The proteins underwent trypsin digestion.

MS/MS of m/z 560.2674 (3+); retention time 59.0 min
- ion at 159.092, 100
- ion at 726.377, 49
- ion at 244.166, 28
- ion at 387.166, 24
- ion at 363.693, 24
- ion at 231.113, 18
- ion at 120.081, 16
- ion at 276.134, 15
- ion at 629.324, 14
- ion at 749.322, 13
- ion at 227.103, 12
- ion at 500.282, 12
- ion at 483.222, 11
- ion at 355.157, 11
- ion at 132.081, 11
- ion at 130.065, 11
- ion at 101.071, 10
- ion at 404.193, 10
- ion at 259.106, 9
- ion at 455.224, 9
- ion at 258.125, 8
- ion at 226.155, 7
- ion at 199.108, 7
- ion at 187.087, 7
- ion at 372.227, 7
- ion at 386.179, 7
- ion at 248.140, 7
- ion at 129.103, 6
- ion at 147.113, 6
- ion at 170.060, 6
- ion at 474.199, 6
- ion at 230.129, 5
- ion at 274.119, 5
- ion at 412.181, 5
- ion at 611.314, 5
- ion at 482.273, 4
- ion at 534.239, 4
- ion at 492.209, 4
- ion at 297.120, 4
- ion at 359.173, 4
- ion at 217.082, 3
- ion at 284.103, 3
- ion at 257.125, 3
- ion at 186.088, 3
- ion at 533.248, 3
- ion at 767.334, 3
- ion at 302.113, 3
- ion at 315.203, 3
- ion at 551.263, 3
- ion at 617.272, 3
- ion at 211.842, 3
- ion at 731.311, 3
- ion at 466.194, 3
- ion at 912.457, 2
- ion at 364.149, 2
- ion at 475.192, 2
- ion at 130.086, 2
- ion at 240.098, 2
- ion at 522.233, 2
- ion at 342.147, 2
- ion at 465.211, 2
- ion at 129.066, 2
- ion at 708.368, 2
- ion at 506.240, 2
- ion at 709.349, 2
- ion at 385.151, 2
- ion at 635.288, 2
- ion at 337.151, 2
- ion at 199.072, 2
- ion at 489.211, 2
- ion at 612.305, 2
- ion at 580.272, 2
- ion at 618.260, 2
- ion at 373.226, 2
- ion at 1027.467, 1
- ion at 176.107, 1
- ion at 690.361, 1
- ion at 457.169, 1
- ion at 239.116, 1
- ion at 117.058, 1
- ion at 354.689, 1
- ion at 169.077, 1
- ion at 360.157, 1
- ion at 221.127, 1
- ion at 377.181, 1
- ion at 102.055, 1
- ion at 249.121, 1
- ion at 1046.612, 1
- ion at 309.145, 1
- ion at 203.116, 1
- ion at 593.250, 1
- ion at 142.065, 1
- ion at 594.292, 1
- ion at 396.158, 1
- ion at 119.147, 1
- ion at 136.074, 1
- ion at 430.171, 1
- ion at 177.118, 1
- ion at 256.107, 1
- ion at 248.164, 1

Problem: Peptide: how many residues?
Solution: 14 residues.

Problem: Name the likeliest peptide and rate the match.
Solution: QFQFTDWPEQGAPK
Probability: 0.99

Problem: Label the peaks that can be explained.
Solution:
101.07,a1
102.06,immonium E
120.08,immonium F
129.07,int. GA
129.10,y1-18
130.09,y1-17
147.11,y1
159.09,immonium W
186.09,int. QG
199.07,int. TD-18
199.11,int. PE-28
217.08,int. TD
221.13,int. FT-28
226.16,y2-18
227.10,int. PE
231.11,int. FT-18
244.17,y2
248.14,a2
249.12,int. FT
257.13,int. QGA
258.13,b2-18
259.11,b2-17
274.12,int. DW-28
276.13,b2
302.11,int. DW
315.20,y3
354.69,y7-18(2+)
359.17,int. QFT-18
363.69,y7(2+)
364.15,int. FTD
372.23,y4
377.18,int. QFT
386.18,b3-18
387.17,b3-17
404.19,b3
412.18,int. PEQG
483.22,int. PEQGA
492.21,int. QFTD
500.28,y5
533.25,b4-18
534.24,b4-17
551.26,b4
580.27,int. PEQGAP
611.31,y6-18
612.31,y6-17
629.32,y6
635.29,b5-17
708.37,y7-18
709.35,y7-17
726.38,y7
749.32,b6-18
767.33,b6
912.46,y8

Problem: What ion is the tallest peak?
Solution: m/z 159.092 is assigned as immonium W, that is, the immonium ion of tryptophan.

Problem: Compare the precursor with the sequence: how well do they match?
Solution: By calculation the m/z is 560.2669, which means an error of +1.0 ppm.

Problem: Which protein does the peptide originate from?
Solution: Receptor-type tyrosine-protein phosphatase S (Ptprs, B0V2N1, Mus musculus), residues 1797 to 1810; number of other genes with the same peptide: 2.